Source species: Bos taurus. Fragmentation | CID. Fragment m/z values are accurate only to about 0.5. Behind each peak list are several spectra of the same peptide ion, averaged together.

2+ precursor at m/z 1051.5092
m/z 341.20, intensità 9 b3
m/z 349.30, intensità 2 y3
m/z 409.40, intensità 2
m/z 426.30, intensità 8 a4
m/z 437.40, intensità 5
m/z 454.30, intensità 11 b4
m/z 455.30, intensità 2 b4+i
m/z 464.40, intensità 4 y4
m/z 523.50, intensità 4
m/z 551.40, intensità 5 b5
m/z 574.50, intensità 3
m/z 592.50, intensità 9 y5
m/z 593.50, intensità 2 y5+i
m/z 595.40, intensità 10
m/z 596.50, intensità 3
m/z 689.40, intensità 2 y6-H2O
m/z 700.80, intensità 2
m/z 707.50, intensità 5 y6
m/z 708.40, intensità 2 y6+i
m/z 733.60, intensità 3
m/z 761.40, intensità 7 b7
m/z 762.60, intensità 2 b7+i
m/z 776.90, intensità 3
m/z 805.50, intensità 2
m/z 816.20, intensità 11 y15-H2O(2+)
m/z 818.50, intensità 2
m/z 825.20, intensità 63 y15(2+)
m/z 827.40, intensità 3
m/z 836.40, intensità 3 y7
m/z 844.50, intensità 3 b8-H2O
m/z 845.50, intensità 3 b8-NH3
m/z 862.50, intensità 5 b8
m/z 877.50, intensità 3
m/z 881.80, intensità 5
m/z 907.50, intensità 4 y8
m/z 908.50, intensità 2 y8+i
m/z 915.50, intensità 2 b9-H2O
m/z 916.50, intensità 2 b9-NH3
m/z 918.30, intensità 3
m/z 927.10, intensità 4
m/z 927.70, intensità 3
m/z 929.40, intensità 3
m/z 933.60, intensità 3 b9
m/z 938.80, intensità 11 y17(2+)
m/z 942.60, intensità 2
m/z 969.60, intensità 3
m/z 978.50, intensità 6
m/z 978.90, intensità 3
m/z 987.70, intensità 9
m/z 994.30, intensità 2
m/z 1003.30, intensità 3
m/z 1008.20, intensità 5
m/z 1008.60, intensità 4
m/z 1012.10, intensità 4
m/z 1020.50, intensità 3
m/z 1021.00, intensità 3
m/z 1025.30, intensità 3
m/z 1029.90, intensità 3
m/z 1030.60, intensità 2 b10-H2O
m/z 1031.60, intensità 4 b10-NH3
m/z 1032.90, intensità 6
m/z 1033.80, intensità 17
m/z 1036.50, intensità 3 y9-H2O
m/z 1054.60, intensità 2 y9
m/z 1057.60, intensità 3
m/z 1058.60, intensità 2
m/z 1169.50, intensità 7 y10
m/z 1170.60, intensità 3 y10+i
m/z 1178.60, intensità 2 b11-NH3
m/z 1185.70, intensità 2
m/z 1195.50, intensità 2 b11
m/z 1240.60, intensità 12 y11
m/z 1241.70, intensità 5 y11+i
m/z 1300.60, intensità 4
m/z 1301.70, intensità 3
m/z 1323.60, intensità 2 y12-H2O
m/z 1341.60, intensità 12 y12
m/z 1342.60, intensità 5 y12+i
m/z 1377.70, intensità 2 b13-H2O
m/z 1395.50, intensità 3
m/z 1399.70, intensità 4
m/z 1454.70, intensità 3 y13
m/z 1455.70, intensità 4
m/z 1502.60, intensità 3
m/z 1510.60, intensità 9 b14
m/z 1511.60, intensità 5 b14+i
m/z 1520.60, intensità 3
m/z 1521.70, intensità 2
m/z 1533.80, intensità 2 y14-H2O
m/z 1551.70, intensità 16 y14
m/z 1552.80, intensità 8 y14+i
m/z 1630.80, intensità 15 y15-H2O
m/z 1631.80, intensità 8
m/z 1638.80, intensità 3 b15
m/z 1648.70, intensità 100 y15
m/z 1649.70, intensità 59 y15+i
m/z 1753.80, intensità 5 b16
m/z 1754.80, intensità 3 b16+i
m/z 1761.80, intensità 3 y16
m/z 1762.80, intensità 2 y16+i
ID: PENLPPLTADFAEDKDVCK
ID confidence: secure, 99%
Mods: none; Formula: C92H144N22O32S; Calculated monoisotopic mass: 2101.0038 Da; Intensity explained: 73%; Bond coverage: 15 of 18; Protein's organism: Bos taurus